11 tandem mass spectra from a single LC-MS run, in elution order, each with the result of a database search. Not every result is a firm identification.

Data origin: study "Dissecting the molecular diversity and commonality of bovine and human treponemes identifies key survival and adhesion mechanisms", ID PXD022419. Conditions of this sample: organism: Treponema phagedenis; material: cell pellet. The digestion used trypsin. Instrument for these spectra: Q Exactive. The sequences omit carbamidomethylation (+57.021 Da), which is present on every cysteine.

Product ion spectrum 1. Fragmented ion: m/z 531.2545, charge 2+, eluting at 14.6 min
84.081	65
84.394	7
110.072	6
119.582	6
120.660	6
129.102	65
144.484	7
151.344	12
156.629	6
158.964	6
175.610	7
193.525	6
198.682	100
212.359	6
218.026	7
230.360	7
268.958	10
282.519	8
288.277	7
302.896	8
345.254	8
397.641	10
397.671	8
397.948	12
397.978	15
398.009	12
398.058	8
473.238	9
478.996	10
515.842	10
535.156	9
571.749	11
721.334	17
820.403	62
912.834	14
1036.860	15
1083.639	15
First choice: unknown

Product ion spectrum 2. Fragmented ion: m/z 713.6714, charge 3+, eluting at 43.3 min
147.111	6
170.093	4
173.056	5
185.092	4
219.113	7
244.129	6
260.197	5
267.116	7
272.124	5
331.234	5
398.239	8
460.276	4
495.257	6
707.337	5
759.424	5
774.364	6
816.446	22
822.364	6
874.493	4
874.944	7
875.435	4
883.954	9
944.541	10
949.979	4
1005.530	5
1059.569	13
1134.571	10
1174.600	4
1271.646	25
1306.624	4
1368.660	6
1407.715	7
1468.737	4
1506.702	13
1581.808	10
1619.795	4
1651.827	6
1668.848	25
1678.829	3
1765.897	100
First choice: none found

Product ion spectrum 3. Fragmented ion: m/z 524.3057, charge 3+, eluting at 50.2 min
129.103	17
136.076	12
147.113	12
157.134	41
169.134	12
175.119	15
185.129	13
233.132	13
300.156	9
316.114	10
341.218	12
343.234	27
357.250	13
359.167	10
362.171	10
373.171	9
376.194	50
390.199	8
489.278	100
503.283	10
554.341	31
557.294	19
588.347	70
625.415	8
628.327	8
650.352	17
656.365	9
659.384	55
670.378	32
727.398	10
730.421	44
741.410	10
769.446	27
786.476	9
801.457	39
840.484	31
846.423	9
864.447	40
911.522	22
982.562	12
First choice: unidentified
A peptide near this m/z would explain some peaks: IKDEALVAAAVLSNR (3+, m/z 523.97): y1 175.119, y3 376.194, y4 489.278, b5 557.294, y5 588.347, y6 659.384, b6 670.378, y7 730.421, b7 769.446, y8 801.457, b8 840.484, b9 911.522, b10 982.562

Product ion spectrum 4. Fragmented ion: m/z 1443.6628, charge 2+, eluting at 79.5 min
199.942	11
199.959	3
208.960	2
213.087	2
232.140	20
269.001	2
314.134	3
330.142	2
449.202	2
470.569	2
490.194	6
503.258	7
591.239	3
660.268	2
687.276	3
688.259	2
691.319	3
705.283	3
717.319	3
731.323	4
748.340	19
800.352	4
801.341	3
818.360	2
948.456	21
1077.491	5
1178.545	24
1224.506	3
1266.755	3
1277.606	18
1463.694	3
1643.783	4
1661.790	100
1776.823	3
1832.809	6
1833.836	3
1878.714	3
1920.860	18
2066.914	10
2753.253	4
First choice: not identified
A peptide near this m/z would explain some peaks: TPDYNNLFSGDPTWVTESIGGMGVDGR (2+, m/z 1443.16): y2 232.140, b3 314.134, y5 503.258, b5 591.239, y7 691.319, b6 705.283, y8 748.340, y10 948.456, y12 1178.545, y14 1463.694, y16 1661.790, y17 1776.823, y18 1833.836

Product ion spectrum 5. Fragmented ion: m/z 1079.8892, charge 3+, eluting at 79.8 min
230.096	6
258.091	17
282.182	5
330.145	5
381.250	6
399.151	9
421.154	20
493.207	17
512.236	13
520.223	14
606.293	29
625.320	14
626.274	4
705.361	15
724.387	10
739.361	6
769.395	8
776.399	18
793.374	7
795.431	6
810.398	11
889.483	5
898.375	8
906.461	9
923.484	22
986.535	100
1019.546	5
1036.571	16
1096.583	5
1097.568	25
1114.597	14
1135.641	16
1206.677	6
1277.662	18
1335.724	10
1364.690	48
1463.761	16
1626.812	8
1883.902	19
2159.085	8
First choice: unknown

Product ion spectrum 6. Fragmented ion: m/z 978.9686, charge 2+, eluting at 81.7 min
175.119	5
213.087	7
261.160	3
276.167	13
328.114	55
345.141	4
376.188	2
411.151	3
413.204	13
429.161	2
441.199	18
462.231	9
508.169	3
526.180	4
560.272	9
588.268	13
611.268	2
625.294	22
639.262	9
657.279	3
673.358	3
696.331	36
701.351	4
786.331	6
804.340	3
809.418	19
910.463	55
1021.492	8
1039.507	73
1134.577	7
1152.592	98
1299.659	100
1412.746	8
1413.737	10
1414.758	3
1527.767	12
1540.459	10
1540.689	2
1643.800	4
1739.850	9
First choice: unidentified
A peptide near this m/z would explain some peaks: DTPDDLFLETLAYGETR (2+, m/z 978.47): y1 175.119, y2 276.167, b4 429.161, y4 462.231, y5 625.294, y6 696.331, b7 804.340, y7 809.418, y8 910.463, y9 1039.507, y10 1152.592, y11 1299.659, y12 1412.746, y13 1527.767, y15 1739.850

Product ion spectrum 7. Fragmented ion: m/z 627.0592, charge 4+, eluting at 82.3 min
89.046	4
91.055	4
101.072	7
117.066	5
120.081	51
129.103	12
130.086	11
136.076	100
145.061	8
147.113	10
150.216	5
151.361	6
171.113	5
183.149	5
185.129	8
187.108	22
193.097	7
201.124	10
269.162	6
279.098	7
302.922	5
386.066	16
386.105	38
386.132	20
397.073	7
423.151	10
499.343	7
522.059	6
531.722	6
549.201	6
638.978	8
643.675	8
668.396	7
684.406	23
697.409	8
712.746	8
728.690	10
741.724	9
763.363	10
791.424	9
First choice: unknown

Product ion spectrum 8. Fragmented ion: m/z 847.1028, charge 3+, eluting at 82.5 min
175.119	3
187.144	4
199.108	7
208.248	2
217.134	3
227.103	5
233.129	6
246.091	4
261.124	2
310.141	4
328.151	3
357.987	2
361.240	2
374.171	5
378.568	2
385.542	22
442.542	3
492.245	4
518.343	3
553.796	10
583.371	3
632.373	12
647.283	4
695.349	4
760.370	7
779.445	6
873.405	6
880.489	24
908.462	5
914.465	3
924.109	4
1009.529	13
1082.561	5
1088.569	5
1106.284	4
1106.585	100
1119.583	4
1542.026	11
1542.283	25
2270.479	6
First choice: AGSVPFEMAIAPYVPETFSLSVAR [90%]
Modifications: none | Share of listed intensity explained: 59% | Cleavages seen: 6 of 23
Peak annotations:
175.119,y1
632.373,y6
779.445,y7
880.489,y8
1009.529,y9
1106.585,y10
553.796,y10^2+
1088.569,y10-H2O
199.108,int PE-CO
227.103,int PE
233.129,int PY-CO
261.124,int PY
310.141,int PET-H2O
328.151,int PET
374.171,int PFE

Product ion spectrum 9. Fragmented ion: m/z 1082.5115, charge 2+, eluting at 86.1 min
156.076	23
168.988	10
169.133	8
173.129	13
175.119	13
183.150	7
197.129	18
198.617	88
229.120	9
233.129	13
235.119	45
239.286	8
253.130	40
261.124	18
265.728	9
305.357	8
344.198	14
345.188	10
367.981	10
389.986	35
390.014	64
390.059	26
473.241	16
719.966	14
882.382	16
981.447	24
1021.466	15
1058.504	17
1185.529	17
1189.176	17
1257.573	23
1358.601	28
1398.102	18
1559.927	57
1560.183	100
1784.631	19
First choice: unassigned

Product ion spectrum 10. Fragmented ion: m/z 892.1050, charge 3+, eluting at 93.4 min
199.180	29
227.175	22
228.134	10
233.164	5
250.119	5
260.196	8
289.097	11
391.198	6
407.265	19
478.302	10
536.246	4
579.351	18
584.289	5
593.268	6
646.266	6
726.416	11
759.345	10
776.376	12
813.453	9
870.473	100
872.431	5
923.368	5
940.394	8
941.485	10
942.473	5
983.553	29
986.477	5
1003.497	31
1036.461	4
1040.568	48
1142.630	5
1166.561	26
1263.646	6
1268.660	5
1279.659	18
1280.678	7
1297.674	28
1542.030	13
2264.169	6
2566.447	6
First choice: not identified

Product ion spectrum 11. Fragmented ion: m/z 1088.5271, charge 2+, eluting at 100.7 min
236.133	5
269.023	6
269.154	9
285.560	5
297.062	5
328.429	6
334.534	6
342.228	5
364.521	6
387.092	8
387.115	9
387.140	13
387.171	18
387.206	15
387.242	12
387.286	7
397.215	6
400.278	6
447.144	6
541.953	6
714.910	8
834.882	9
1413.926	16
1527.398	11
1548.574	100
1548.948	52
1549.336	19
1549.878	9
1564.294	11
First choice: unknown